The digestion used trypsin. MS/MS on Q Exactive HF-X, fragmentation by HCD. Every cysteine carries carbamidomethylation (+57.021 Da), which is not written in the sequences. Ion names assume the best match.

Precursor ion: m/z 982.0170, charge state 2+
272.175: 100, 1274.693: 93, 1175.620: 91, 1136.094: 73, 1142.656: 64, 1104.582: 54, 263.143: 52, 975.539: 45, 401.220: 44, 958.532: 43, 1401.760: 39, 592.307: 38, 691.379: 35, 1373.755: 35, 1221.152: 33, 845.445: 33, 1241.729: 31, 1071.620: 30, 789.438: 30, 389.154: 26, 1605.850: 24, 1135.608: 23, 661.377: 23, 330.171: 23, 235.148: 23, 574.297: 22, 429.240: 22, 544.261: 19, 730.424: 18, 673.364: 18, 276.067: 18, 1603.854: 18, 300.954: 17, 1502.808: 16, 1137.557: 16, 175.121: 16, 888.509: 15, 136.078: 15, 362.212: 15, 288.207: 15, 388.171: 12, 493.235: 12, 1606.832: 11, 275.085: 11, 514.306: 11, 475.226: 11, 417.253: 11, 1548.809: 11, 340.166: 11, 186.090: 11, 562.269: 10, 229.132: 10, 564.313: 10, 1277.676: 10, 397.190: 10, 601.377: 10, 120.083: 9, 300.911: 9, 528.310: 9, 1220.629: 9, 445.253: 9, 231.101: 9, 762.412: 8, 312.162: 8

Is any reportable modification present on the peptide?
No, none to report.

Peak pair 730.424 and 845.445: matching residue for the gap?
Measured gap 115.021 versus residue mass 115.027: a match to aspartate (D).

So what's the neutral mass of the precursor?
Computed: 1962.019 Da. Method: (m/z − 1.00728) × 2.

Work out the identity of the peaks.
120.083: immonium F
175.121: y1
186.090: b3
288.207: y2
340.166: b5-18
397.190: b6-18
417.253: y3
544.261: b7-18
562.269: b7
601.377: y5
730.424: y6
845.445: y7
958.532: y8
1071.620: y9
1142.656: y10
1241.729: y11
1401.760: y12
1605.850: y14

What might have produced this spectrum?
AGGATGFCVALLDEALELR
Estimated probability: 99%
Competing matches: n/a

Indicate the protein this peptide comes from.
Alanine racemase (CNY62_09360, A0A1D2LLD6, Brochothrix thermosphacta), residues 57 to 75 (other genes whose proteins hold it: 1).

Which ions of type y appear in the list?
y1, y2, y3, y5, y6, y7, y8, y9, y10, y11, y12 and y14.